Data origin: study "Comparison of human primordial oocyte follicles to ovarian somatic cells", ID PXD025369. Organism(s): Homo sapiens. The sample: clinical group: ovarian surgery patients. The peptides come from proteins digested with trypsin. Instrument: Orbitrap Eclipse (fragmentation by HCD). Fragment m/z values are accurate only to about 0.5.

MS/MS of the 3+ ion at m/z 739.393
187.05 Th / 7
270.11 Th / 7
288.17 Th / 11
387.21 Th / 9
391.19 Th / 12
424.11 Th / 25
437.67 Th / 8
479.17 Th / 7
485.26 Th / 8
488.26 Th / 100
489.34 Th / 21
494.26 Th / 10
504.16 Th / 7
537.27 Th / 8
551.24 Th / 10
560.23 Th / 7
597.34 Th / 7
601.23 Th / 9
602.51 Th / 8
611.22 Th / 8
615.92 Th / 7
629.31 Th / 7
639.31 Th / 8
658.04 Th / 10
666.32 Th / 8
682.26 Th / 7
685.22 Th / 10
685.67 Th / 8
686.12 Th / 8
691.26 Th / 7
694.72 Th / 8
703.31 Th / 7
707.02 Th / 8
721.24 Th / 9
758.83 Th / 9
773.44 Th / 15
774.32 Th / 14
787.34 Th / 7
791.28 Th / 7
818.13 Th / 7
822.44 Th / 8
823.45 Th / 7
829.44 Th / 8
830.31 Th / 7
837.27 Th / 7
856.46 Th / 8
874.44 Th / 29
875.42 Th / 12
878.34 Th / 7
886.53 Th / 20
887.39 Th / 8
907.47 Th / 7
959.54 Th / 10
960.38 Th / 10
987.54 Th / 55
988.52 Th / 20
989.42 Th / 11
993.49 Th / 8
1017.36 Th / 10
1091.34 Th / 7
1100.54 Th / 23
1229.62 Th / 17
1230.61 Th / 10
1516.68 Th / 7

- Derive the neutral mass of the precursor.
  Neutral mass = 3 × (m/z − 1.00728) = 2215.157 Da.

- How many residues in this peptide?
  It contains 20 residues.

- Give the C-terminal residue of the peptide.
  Lysine, i.e. K.

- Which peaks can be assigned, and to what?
  391.19 y3 +PM[+15.9949]K
488.26 y4 +P
601.23 y5 +I
829.44 y7 +EV
886.53 y8 +G
504.16 b4
773.44 b7 +PGD
387.21 b7^2
874.44 b8 +T
437.67 b8^2
1100.54 b10 +IL
551.24 b10^2
666.32 b12^2 +ET
1516.68 b14 +GE
758.83 b14^2
959.54 a9
494.26 b9^2 or y9^2
987.54 y9 or b9
1229.62 y11 or b11
489.34 y4+i
875.42 b8+i
887.39 y8+i

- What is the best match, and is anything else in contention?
  SRIFPGDTILETGEVIPPM[+15.9949]K - high, 99%

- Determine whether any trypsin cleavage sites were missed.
  Cleavage did not occur after R2; the total is 1.